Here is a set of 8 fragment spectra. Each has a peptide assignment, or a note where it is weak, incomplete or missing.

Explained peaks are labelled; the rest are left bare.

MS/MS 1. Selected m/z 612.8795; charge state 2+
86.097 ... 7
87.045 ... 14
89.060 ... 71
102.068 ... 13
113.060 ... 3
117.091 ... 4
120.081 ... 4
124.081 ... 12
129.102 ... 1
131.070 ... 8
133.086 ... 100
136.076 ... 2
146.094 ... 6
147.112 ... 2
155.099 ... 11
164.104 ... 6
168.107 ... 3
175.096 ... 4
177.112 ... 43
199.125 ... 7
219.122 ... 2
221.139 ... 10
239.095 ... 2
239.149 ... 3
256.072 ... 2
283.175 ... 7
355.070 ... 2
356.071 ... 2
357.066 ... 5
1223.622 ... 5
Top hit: no confident match
Precursor neutral mass: 1223.744 Da

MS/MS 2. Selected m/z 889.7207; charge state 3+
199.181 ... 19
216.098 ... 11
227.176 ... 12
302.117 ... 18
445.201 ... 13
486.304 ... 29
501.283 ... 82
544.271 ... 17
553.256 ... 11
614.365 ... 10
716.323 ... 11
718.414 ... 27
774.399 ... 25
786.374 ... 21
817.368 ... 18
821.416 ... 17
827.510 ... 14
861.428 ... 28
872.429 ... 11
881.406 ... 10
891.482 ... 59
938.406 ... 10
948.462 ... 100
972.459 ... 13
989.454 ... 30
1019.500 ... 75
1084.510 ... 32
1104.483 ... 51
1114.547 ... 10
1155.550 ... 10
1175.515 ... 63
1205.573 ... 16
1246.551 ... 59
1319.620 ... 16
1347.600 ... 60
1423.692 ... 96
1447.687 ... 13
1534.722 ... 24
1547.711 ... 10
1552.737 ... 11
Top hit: unassigned
Precursor neutral mass: 2666.140 Da

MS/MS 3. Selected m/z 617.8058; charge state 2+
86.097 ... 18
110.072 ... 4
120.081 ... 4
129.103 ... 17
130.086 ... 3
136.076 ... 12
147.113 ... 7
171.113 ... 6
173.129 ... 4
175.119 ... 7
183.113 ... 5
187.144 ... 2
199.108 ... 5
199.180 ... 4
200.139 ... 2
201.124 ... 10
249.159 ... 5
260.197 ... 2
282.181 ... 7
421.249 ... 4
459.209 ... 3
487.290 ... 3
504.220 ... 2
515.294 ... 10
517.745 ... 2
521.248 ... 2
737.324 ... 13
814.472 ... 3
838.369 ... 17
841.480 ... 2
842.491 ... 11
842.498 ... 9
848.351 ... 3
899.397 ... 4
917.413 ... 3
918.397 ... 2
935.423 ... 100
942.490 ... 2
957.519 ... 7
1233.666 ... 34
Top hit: unassigned
Precursor neutral mass: 1233.597 Da

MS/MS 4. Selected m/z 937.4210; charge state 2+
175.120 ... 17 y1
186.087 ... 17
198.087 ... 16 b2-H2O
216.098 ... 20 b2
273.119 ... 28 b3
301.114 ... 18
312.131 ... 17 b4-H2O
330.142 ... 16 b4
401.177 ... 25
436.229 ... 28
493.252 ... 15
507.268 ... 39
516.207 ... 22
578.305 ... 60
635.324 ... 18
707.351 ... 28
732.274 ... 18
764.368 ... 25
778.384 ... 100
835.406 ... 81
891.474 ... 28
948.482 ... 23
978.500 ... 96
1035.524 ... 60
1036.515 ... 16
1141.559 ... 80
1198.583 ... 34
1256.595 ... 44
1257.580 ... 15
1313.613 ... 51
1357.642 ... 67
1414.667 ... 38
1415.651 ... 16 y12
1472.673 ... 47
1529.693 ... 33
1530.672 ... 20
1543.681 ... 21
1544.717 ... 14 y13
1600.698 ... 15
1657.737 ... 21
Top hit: QSGGEHEVSEC(cam)GNRTAR (60%)
Precursor neutral mass: 1872.827 Da

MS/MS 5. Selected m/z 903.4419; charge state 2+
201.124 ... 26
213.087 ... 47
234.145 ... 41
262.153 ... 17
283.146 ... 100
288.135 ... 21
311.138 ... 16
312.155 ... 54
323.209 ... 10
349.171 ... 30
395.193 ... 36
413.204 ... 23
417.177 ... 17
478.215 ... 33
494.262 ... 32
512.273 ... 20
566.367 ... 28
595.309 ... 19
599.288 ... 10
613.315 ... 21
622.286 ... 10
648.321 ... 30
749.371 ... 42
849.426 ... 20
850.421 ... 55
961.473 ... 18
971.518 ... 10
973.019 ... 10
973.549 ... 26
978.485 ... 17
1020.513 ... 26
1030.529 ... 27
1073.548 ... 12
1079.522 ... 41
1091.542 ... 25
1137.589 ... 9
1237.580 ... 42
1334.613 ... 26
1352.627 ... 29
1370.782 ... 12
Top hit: none found
Precursor neutral mass: 1804.869 Da

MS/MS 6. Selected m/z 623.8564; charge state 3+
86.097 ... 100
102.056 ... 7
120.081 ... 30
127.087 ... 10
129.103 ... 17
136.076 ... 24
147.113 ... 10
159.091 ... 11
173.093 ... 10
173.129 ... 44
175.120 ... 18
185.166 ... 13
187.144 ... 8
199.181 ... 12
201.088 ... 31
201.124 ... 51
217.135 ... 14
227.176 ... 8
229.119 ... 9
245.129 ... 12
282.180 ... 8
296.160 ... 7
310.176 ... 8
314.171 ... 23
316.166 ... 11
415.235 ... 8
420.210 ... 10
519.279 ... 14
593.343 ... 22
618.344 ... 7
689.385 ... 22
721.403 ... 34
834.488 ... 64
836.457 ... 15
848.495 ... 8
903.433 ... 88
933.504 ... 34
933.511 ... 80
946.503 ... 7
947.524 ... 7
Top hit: no peptide assigned
Precursor neutral mass: 1868.547 Da

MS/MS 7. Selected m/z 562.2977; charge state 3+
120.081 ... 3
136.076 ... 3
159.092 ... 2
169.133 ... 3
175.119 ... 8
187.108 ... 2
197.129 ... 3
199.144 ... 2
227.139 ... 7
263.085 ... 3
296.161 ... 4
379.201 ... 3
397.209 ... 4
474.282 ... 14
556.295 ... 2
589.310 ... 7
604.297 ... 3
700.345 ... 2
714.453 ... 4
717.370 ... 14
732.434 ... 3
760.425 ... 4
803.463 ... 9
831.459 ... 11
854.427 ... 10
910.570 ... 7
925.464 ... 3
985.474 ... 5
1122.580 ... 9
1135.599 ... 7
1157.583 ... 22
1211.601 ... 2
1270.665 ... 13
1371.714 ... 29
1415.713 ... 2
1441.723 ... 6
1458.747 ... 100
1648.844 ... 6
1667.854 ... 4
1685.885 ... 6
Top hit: unknown
Precursor neutral mass: 1683.871 Da

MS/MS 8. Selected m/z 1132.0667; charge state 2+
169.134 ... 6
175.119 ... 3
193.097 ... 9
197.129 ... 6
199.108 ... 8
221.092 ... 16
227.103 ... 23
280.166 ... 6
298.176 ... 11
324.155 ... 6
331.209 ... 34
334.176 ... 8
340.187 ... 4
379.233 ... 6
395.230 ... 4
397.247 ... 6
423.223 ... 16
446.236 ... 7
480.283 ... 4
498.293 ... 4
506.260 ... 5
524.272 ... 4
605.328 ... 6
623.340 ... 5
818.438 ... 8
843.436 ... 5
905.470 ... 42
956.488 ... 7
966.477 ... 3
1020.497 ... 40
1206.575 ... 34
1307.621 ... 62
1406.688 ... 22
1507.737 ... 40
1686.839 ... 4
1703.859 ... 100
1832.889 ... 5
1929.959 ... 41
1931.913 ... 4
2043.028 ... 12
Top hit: no peptide assigned
Precursor neutral mass: 2262.119 Da

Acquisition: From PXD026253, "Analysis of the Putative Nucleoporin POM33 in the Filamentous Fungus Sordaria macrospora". The sample is from Sordaria macrospora. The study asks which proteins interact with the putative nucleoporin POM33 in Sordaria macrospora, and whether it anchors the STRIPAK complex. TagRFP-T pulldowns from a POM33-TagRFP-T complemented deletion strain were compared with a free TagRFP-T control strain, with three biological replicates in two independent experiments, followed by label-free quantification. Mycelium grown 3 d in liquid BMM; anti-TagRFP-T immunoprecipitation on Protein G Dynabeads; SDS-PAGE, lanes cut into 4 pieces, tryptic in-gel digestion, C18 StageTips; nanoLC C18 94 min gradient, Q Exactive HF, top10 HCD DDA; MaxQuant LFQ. Digestion enzyme: trypsin. Acquisition instrument: Q Exactive HF. Fragments with a clear isotope pattern were recalculated as singly charged ions.